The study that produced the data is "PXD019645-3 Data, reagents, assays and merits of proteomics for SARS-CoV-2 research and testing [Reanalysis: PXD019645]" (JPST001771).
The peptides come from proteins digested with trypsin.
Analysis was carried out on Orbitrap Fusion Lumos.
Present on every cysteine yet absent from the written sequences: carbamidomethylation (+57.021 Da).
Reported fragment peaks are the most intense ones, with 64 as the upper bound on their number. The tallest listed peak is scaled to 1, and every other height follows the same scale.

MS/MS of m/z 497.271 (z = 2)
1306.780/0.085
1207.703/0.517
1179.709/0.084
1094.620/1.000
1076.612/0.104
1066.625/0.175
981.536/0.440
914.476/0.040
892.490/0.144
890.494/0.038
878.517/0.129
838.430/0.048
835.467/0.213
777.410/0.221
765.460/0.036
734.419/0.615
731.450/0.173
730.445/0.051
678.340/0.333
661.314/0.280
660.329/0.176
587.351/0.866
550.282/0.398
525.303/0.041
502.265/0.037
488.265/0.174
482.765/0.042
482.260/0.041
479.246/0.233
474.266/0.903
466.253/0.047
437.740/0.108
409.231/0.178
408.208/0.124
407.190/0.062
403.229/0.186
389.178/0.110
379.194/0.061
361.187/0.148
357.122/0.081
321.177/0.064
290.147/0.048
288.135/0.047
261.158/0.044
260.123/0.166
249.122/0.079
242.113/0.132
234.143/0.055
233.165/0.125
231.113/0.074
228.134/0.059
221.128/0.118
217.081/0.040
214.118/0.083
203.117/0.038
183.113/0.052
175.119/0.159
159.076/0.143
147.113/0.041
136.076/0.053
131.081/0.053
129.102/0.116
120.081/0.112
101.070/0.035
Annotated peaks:
y4	474.266
y5	587.351
y6	734.419
y7	835.467
y3	403.229
y7-H2O++	409.231
precursor-H2O++	488.265
b3	260.123
y1	175.119
y8	892.490
b2	159.076
b3-H2O	242.113
FI-CO internal	233.165
TF-CO internal	221.128
immonium F	120.081
b4-H2O	389.178
y8-H2O++	437.740
TF internal	249.122
TF-H2O internal	231.113
b4	407.190
a2	131.081
y2	290.147
FI internal	261.158
b5-H2O	502.265
Best candidate: TGTFIAIDR
How sure: likely, 80%
Other possibilities: TGTFIALDR - unlikely, 20%
I/L variants: identical fragment masses.